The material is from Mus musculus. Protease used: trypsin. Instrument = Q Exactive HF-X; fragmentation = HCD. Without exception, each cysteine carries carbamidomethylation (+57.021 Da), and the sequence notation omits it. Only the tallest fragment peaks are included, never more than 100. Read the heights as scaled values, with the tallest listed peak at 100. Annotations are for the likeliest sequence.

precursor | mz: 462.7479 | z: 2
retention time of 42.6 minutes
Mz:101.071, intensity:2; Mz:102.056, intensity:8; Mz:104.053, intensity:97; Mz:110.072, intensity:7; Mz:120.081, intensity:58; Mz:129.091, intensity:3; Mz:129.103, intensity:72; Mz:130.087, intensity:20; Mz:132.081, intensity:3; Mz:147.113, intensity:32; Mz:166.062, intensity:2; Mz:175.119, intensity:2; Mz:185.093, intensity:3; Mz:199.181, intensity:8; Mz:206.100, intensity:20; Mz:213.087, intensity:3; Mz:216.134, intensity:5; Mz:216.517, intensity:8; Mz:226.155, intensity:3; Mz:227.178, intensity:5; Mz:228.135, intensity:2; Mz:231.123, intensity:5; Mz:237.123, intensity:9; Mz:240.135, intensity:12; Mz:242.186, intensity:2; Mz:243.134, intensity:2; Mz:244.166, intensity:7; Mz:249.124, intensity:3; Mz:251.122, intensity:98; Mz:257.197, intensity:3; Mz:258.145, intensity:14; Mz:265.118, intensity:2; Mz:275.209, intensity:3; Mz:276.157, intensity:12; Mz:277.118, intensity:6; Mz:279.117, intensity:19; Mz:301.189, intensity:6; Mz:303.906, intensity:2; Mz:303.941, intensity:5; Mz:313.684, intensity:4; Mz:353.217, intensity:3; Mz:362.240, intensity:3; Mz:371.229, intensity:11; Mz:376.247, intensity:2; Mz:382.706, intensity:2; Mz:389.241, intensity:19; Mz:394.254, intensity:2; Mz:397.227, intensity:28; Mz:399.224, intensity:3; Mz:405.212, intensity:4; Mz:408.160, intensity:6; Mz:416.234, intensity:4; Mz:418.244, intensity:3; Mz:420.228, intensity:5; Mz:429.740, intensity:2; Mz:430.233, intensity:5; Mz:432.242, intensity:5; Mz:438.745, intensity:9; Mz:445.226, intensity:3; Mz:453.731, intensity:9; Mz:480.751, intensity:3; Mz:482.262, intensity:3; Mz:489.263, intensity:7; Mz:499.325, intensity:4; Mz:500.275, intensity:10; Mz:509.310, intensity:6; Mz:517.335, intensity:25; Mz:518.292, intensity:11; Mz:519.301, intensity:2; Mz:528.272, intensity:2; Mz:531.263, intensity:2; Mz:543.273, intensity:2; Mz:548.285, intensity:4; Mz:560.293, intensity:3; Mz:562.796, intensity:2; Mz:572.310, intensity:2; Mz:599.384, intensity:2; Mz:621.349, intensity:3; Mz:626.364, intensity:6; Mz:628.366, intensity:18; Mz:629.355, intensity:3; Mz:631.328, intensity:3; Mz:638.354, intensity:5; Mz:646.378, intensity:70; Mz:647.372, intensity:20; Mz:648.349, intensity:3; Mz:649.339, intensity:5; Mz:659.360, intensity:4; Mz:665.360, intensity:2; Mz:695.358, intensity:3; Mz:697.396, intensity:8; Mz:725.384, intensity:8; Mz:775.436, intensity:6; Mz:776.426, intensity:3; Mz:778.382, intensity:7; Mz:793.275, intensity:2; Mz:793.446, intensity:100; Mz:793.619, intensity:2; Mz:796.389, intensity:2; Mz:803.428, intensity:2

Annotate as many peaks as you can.
147.11: y1 +K, 276.16: y2 +E, 389.24: y3 +L, 517.34: y4 +K, 646.38: y5 +E, 793.45: y6 +F, 397.23: y6 2+, 279.12: b2 +MF, 408.16: b3 +E, 649.34: b5 +KL, 778.38: b6 +E, 129.10: y1-H2O, 130.09: y1-NH3, 258.15: y2-H2O, 371.23: y3-H2O, 499.33: y4-H2O, 628.37: y5-H2O, 629.36: y5-NH3, 775.44: y6-H2O, 776.43: y6-NH3, 631.33: b5-H2O, 251.12: a2, 242.19: internal-KL, 243.13: internal-LE, 249.12: internal-FE-CO, 277.12: internal-FE, 405.21: internal-FEK, 500.28: internal-EKLE, 102.06: imm. E, 104.05: imm. M, 120.08: imm. F

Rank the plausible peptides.
1. MFEKLEK (99%)